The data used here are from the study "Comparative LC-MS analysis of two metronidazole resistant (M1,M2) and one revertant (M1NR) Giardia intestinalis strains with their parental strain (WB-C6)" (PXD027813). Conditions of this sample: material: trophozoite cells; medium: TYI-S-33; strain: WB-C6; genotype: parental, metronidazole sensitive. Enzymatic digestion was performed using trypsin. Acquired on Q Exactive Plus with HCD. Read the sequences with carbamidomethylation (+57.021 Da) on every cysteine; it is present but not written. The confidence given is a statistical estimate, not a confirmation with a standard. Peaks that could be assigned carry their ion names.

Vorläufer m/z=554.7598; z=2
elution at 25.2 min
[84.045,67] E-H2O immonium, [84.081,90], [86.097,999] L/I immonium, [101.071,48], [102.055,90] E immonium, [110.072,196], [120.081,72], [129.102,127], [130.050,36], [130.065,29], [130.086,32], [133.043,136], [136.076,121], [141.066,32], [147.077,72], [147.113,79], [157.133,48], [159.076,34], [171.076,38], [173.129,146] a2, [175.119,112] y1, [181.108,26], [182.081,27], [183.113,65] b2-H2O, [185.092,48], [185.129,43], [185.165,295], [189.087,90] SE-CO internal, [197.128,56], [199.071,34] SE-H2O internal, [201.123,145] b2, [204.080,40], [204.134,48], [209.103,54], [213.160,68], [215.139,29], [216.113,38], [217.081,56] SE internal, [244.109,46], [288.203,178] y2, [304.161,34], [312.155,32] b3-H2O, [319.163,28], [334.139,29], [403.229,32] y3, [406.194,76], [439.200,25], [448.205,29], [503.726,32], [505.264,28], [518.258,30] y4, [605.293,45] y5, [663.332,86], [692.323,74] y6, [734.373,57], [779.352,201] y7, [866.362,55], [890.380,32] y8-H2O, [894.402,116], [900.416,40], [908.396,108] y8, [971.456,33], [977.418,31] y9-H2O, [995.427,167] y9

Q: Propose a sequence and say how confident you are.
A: ISESSSDDLR
Posterior probability: 99%

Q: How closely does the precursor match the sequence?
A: We calculate m/z 554.7595, so the error is +0.6 ppm.

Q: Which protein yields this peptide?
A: Axoneme central apparatus protein (GL50803_0016202, A8BQI0, Giardia intestinalis), residues 389 to 398.

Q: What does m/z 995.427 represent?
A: For m/z 995.427, the assignment is y9: the last 9 residues (SESSSDDLR), charge 1+.

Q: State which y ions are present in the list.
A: y1, y2, y3, y4, y5, y6, y7, y8 and y9.